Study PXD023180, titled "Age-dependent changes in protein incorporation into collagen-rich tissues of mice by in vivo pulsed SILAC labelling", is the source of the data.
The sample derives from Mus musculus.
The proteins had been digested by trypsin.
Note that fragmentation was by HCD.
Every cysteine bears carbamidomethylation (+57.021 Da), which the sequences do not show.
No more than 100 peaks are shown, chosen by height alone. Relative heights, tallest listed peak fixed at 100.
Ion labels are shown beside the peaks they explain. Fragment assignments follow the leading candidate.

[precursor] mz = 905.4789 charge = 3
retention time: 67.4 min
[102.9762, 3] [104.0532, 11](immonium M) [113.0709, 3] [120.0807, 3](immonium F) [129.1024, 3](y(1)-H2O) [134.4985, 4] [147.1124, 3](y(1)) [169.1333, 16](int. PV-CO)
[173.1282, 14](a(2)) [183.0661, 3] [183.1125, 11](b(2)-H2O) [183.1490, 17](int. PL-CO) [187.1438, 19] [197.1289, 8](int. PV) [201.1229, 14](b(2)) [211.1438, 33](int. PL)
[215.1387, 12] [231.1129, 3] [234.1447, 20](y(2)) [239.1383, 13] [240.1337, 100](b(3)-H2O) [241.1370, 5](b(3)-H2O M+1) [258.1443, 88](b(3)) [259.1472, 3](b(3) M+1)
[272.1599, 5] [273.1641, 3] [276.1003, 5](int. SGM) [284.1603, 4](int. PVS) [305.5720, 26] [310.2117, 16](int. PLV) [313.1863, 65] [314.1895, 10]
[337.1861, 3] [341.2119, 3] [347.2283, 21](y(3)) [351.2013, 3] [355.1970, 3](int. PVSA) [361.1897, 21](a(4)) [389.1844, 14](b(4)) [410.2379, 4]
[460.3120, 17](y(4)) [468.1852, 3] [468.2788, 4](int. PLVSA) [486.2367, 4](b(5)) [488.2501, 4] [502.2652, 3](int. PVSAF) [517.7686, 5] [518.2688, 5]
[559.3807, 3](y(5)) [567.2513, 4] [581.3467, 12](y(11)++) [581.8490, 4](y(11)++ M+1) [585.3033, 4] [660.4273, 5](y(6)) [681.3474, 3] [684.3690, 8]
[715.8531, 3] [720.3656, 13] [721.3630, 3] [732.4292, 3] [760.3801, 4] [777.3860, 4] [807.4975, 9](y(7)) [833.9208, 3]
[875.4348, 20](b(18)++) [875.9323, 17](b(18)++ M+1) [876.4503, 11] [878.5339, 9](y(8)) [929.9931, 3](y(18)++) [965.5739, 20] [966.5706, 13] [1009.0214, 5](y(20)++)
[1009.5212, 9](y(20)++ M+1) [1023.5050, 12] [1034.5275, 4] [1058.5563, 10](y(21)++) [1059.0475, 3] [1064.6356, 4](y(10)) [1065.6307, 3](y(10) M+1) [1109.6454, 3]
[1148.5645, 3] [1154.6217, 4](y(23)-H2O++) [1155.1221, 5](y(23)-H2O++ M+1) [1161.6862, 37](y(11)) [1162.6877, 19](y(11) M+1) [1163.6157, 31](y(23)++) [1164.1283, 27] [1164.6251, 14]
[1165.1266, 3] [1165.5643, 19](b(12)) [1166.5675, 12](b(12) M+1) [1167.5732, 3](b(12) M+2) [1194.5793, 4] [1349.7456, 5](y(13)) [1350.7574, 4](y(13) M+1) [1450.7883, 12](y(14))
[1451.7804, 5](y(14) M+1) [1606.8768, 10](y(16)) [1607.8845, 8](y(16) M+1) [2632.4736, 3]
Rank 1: LSGMPLVSAN(+0.98)HGVTGMPVSAFTVILSK, probability 0.95
Modifications: deamidation on N10; Formula: C121H200N30O36S2; Precursor mass error: -1.3 ppm; Backbone bonds with an ion: 22 of 26; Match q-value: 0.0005; Protein match: Collagen alpha-1(X) chain (Col10a1, Q05306); Protein's organism: Mus musculus; Observed mass: 2713.415 Da; Order not shown by the fragments: L1-S2, S8-A9, N10-H11, G15-M16